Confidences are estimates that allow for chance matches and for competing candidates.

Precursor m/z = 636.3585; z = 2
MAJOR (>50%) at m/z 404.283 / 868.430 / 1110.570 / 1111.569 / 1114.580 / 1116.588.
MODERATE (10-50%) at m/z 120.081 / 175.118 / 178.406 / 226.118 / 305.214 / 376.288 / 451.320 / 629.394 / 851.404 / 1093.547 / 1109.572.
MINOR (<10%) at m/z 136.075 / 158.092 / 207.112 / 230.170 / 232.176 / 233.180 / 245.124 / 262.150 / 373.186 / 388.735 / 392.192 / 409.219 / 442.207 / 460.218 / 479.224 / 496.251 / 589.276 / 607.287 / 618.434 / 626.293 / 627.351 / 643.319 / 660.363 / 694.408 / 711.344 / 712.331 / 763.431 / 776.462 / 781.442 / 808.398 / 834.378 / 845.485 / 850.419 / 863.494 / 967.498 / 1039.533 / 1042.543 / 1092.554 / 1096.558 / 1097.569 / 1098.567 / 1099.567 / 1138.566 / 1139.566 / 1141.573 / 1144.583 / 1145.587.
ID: (tmtpro)-VPQFSFSR
Assignment confidence: confident
Error: +2.3 ppm
Cleavages seen: 6 of 7
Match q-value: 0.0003
Protein: Multifunctional protein CAD (CAD, P27708)
Order not fixed by the main ion series: P2-Q3
Fragment assignments: y7 868.430, b1 404.283, a1 376.288, y7-NH3 851.404, y1 175.118, F immonium 120.081, tag ion 305.214, b3 629.394, precursor-H2O^2+ 627.351, y2-NH3 245.124, internal PQF 373.186, internal PQFS 460.218, b4 776.462, b5 863.494, y7-H2O 850.419, y5 643.319, b5-H2O 845.485, y1-NH3 158.092, internal PQFSF 607.287, y3-NH3 392.192, y5-NH3 626.293, y2 262.150, y4 496.251, y3 409.219, y4-NH3 479.224

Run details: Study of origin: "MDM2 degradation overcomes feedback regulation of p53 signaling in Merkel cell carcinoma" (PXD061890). The sample analysed here came from Homo sapiens. Proteins were proteolysed with trypsin. These are HCD spectra acquired on Orbitrap Fusion Lumos.